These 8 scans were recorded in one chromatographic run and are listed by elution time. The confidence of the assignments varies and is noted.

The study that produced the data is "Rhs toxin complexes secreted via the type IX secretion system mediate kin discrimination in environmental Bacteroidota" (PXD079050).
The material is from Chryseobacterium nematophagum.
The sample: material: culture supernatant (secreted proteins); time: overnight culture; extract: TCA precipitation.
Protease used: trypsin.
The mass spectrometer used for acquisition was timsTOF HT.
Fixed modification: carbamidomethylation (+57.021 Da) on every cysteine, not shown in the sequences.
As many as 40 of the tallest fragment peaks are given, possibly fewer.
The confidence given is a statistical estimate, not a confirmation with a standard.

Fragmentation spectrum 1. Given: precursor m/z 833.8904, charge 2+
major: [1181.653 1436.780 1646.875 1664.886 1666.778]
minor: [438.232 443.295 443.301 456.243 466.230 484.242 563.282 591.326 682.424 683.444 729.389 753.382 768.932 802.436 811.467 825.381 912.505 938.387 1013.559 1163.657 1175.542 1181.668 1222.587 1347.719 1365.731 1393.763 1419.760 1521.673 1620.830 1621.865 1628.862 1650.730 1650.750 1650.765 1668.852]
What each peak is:
mz,ion
729.389,y6+
1175.542,y10+
563.282,b5+
938.387,b8+ +EMD
825.381,prec-NH3++
1666.778,prec+
Proposed sequence: DKTFAEMDPQDKNK, probability 60%

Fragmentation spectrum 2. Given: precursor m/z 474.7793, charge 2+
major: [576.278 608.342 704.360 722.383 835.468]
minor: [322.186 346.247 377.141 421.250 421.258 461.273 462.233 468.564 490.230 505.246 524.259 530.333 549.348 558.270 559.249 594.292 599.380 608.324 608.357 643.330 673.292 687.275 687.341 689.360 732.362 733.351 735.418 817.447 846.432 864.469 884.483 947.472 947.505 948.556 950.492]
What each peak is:
mz,ion
346.247,y3+ +KAK
461.273,y4+ +D
608.342,y5+ +F
722.383,y6+ +N
835.468,y7+ +I
948.556,prec+
462.233,int. FDKA
490.230,int. INFD
Proposed sequence: IINFDKAK, probability 98%
Calculated monoisotopic mass: 947.5440 Da
Protein: YceI family protein (D1632_17145, A0A3M7L994)
Position in protein: 98-105

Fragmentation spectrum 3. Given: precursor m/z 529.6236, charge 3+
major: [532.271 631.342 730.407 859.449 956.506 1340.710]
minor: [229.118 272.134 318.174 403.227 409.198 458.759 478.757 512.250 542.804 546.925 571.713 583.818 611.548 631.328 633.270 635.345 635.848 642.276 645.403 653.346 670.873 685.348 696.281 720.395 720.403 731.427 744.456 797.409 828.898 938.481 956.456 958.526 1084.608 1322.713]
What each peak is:
mz,ion
403.227,y3+ +VER
532.271,y4+ +E
631.342,y5+ +V
730.407,y6+ +V
859.449,y7+ +E
1084.608,y9+ +KP
542.804,y9++
635.345,y11++ +NA
1340.710,y12+ +A
670.873,y12++
720.395,y13++ +V
956.506,b9+
478.757,b9++
938.481,y8-H2O+
1322.713,y12-H2O+
583.818,b11-H2O++
229.118,int. EV
653.346,int. PEVVEV
635.848,y11++ isotope
Proposed sequence: FVANAKPEVVEVER, probability 99%
Calculated monoisotopic mass: 1585.8464 Da
Protein: Valine--tRNA ligase (valS, A0A3M7L923)
Position in protein: 838-851

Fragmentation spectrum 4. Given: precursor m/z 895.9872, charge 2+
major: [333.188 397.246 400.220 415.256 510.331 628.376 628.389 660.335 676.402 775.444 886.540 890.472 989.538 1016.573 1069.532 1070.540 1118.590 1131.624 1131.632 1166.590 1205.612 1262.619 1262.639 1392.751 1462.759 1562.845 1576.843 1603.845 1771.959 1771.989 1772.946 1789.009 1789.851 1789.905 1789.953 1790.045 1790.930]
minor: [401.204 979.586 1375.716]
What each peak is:
mz,ion
333.188,y3+ +ASR
628.376,y6+ +PVV
775.444,y7+ +F
890.472,y8+ +D
989.538,y9+ +V
1118.590,y10+ +E
1205.612,y11+ +S
1262.639,y12+ +G
1375.716,y13+ +I
1462.759,y14+ +S
415.256,b4+
397.246,b4-H2O+
510.331,b5-H2O+
Proposed sequence: TLLSIGSEVDFPVVASR picked at isotope +1, probability 90%
Calculated monoisotopic mass: 1788.9622 Da

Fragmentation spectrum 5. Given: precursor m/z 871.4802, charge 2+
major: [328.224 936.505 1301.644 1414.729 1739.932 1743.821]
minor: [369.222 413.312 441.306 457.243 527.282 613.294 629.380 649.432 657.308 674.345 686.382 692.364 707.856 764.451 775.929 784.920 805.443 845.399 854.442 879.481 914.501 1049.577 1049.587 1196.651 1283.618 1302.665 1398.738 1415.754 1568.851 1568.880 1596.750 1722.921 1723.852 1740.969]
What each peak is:
mz,ion
457.243,y3+ +FYK
1301.644,y10+
1414.729,y11+ +L
707.856,y11++
328.224,b3+ +TIL
441.306,b4+ +L
1283.618,y10-H2O+
1415.754,b12-NH3+
413.312,a4+
Proposed sequence: TILLPNEDYILFYK, probability 60%

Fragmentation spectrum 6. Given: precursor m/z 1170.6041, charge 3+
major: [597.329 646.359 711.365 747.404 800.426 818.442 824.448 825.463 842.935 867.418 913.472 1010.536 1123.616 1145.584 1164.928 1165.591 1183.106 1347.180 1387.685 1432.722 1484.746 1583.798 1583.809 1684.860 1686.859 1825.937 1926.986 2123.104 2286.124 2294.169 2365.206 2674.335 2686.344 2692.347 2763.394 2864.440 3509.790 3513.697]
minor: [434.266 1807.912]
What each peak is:
mz,ion
434.266,y4+
597.329,y5+ +Y
711.365,y6+ +N
824.448,y7+ +L
1010.536,y8+ +W
1123.616,y9+ +L
1825.937,y16+
913.472,y16++
1926.986,y17+ +T
2123.104,y19+ +PV
2294.169,y21+ +GN
2365.206,y22+ +A
1183.106,y22++
2692.347,y25+ +PTE
2763.394,y26+ +A
2864.440,y27+ +T
1432.722,y27++
646.359,b6+
747.404,b7+ +T
818.442,b8+ +A
1145.584,b11+ +PTE
1387.685,b14+ +AGN
1484.746,b15+ +P
1583.809,b16+ +V
1684.860,b17+ +T
2286.124,b23+
2686.344,b26+ +TLW
1807.912,y16-H2O+
2674.335,y25-H2O+
800.426,b8-H2O+
1164.928,prec-NH3+++
3509.790,prec+
Proposed sequence: NITLGFTAPTEAGNPVTPTTSNTTLWLNYSSIK, probability 99%
Calculated monoisotopic mass: 3508.7726 Da
Protein: Uncharacterized protein (D1632_18075, A0A3M7L8E3)
Position in protein: 52-84

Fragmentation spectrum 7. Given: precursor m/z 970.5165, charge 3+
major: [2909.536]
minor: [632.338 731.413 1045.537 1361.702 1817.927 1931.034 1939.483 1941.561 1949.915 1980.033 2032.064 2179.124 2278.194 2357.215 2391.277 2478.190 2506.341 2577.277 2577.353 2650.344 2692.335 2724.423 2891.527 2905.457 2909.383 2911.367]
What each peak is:
mz,ion
1817.927,y17+
1931.034,y18+ +I
2032.064,y19+ +T
2179.124,y20+ +F
2278.194,y21+ +V
2391.277,y22+ +I
2506.341,y23+ +D
2577.353,y24+ +A
2724.423,y25+ +F
632.338,b6+
731.413,b7+ +V
2650.344,b25+
1045.537,y9-NH3+
2909.536,prec+
Proposed sequence: GKFADIVFTIGPADEGKTGLEFINEIK, probability 90%
Calculated monoisotopic mass: 2908.5222 Da
Protein: Elongation factor G (fusA, A0A3M7LG00)
Position in protein: 516-542

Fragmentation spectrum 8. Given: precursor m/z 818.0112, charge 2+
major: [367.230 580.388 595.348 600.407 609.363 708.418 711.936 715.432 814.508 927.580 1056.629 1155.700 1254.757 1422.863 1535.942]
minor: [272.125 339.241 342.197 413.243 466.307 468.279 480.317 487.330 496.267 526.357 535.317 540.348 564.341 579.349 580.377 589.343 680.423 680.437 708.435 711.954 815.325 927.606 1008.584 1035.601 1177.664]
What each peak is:
mz,ion
487.330,y5+
600.407,y6+ +I
715.432,y7+ +D
814.508,y8+ +V
927.580,y9+ +I
1056.629,y10+ +E
1155.700,y11+ +V
1254.757,y12+ +V
1422.863,y14+ +PA
711.936,y14++
1535.942,y15+ +L
480.317,b5+
708.435,b7+ +VE
1035.601,b10+ +IVD
680.437,a7+
609.363,int. PAVVEI
Proposed sequence: VLPAVVEIVDIAGLVK, probability 99%
Calculated monoisotopic mass: 1634.0018 Da
Protein: Ribosome-binding ATPase YchF (ychF, A0A3M7TI02)
Position in protein: 61-76